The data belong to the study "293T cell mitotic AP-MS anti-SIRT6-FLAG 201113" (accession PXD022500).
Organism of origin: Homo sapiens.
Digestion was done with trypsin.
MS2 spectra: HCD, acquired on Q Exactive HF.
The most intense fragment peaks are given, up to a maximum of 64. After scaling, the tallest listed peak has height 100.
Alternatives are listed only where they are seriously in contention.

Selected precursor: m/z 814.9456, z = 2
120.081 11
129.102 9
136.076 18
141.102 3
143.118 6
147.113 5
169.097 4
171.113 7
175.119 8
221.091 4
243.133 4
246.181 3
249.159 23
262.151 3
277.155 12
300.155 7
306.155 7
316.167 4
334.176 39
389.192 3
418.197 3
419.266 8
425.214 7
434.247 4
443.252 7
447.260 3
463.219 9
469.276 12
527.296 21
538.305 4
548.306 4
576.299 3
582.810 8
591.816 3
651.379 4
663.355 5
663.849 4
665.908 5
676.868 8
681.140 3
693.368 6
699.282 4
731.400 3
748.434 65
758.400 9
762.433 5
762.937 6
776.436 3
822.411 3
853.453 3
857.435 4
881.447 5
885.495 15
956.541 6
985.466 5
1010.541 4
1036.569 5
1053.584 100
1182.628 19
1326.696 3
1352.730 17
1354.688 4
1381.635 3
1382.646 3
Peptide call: LYGLEPAHPLLYSR 99%
Modified residues: none | Formula: C77H117N19O20 | Precursor error: +2.7 ppm | Bonds covered: 11 of 13 | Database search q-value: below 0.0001 | Protein: Probable fibrosin-1 (FBRS, Q9HAH7) | Residues: 395-408 | Protein's organism: Homo sapiens | Measured neutral mass: 1627.877 Da | Residues whose order the peaks leave open: P6-A7
Fragment annotation: 136.076 = Y immonium, 141.102 = int(PA-CO), 143.118 = int(GL-CO), 169.097 = int(PA), 171.113 = int(GL), 175.119 = y1, 221.091 = int(YG), 243.133 = int(LE), 249.159 = a2, 262.151 = y2, 277.155 = b2, 300.155 = int(GLE), 306.155 = int(PAH), 316.167 = b3-H2O, 334.176 = b3, 419.266 = a4, 425.214 = y3, 434.247 = y7-H2O²⁺, 443.252 = y7²⁺, 447.260 = b4, 463.219 = int(YGLE), 527.296 = y9²⁺, 548.306 = a5, 576.299 = b5, 582.810 = y10-H2O²⁺, 591.816 = y10²⁺, 651.379 = y5, 676.868 = y12²⁺, 748.434 = y6, 758.400 = y13²⁺, 853.453 = a8, 881.447 = b8, 885.495 = y7, 1053.584 = y9, 1182.628 = y10, 1352.730 = y12